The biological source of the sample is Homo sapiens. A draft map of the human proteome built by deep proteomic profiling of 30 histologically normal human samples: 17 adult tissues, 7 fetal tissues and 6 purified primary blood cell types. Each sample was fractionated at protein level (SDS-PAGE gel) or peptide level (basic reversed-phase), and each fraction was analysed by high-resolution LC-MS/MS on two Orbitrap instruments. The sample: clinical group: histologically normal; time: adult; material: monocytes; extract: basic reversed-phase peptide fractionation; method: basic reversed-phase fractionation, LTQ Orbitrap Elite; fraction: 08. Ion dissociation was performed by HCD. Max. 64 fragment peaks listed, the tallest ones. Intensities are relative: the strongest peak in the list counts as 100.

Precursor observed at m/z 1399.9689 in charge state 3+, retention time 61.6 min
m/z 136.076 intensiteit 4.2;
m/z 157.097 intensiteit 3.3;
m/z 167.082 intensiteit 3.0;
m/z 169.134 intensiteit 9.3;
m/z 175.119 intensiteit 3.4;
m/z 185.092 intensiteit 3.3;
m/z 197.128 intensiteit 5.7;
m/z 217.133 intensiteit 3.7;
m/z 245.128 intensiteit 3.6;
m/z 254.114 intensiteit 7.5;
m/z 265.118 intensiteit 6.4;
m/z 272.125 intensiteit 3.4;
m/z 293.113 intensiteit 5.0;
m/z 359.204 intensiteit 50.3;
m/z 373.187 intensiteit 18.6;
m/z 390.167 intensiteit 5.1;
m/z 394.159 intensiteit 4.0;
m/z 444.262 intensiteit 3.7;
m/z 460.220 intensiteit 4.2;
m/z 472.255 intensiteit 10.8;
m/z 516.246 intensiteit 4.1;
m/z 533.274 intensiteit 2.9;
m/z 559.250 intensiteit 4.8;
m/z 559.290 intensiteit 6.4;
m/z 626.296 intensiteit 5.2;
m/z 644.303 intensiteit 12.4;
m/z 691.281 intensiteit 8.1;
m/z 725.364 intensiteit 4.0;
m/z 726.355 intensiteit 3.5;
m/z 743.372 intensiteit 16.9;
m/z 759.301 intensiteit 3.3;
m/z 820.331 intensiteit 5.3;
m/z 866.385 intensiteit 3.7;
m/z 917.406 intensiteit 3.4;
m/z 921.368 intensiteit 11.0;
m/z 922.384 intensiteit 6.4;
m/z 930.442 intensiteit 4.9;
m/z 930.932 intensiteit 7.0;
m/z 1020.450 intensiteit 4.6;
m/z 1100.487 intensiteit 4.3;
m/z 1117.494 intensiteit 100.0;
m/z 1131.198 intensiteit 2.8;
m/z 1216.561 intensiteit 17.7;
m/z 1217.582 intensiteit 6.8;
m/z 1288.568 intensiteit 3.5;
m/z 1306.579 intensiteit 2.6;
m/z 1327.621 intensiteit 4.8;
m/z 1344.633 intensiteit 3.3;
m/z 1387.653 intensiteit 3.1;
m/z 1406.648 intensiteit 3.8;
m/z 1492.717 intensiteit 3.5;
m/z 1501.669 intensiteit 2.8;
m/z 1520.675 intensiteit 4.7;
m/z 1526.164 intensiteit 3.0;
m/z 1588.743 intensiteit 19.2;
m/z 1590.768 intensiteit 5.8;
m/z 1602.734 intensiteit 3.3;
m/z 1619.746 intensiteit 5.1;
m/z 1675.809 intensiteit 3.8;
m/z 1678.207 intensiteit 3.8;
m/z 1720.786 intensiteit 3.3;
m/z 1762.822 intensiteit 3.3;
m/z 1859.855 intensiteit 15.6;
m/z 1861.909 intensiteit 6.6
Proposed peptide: EYTPYEEGLHSVDVTYDGSPVPSSPFQVPVTEGC[Carbamidomethyl]DPSR (0.90)
Modified residues: carbamidomethylation on C34
Chemical formula: C184H269N45O66S
Monoisotopic mass: 4196.8797 Da
Matched intensity: 77%
Backbone bonds with an ion: 18 of 37
Protein match: Filamin-A (FLNA, P21333)
Position in protein: 1320-1357
Protein's organism: Homo sapiens
Stretches of unproven order: E1-Y2, P4-S11, V12-D13, Y16-V21, P25-F26, G33-D35, P36-S37
Peak annotations:
m/z 136.076 intensiteit 4.2 imm(Y);
m/z 157.097 intensiteit 3.3 int(SP-CO);
m/z 167.082 intensiteit 3.0 int(SP-H2O);
m/z 169.134 intensiteit 9.3 int(PV-CO);
m/z 175.119 intensiteit 3.4 y1;
m/z 185.092 intensiteit 3.3 int(SP);
m/z 197.128 intensiteit 5.7 int(PV);
m/z 217.133 intensiteit 3.7 ?;
m/z 245.128 intensiteit 3.6 y2-NH3;
m/z 254.114 intensiteit 7.5 int(PSS-H2O);
m/z 265.118 intensiteit 6.4 a2;
m/z 272.125 intensiteit 3.4 int(PSS);
m/z 293.113 intensiteit 5.0 b2;
m/z 359.204 intensiteit 50.3 y3;
m/z 373.187 intensiteit 18.6 int(PFQ);
m/z 390.167 intensiteit 5.1 int(PYE);
m/z 394.159 intensiteit 4.0 b3;
m/z 444.262 intensiteit 3.7 ?;
m/z 460.220 intensiteit 4.2 int(SPFQ);
m/z 472.255 intensiteit 10.8 int(PFQV);
m/z 516.246 intensiteit 4.1 int(PSSPF);
m/z 533.274 intensiteit 2.9 ?;
m/z 559.250 intensiteit 4.8 y10(2+);
m/z 559.290 intensiteit 6.4 ?;
m/z 626.296 intensiteit 5.2 ?;
m/z 644.303 intensiteit 12.4 int(PSSPFQ);
m/z 691.281 intensiteit 8.1 y6;
m/z 725.364 intensiteit 4.0 ?;
m/z 726.355 intensiteit 3.5 ?;
m/z 743.372 intensiteit 16.9 ?;
m/z 759.301 intensiteit 3.3 ?;
m/z 820.331 intensiteit 5.3 y7;
m/z 866.385 intensiteit 3.7 ?;
m/z 917.406 intensiteit 3.4 ?;
m/z 921.368 intensiteit 11.0 y8;
m/z 922.384 intensiteit 6.4 ?;
m/z 930.442 intensiteit 4.9 y17(2+);
m/z 930.932 intensiteit 7.0 ?;
m/z 1020.450 intensiteit 4.6 y9;
m/z 1100.487 intensiteit 4.3 y10-NH3;
m/z 1117.494 intensiteit 100.0 y10;
m/z 1131.198 intensiteit 2.8 ?;
m/z 1216.561 intensiteit 17.7 y11;
m/z 1217.582 intensiteit 6.8 ?;
m/z 1288.568 intensiteit 3.5 b11-H2O;
m/z 1306.579 intensiteit 2.6 b11;
m/z 1327.621 intensiteit 4.8 y12-NH3;
m/z 1344.633 intensiteit 3.3 y12;
m/z 1387.653 intensiteit 3.1 ?;
m/z 1406.648 intensiteit 3.8 ?;
m/z 1492.717 intensiteit 3.5 ?;
m/z 1501.669 intensiteit 2.8 ?;
m/z 1520.675 intensiteit 4.7 b13;
m/z 1526.164 intensiteit 3.0 ?;
m/z 1588.743 intensiteit 19.2 y14;
m/z 1590.768 intensiteit 5.8 ?;
m/z 1602.734 intensiteit 3.3 ?;
m/z 1619.746 intensiteit 5.1 b14;
m/z 1675.809 intensiteit 3.8 ?;
m/z 1678.207 intensiteit 3.8 ?;
m/z 1720.786 intensiteit 3.3 b15;
m/z 1762.822 intensiteit 3.3 y16;
m/z 1859.855 intensiteit 15.6 y17;
m/z 1861.909 intensiteit 6.6 ?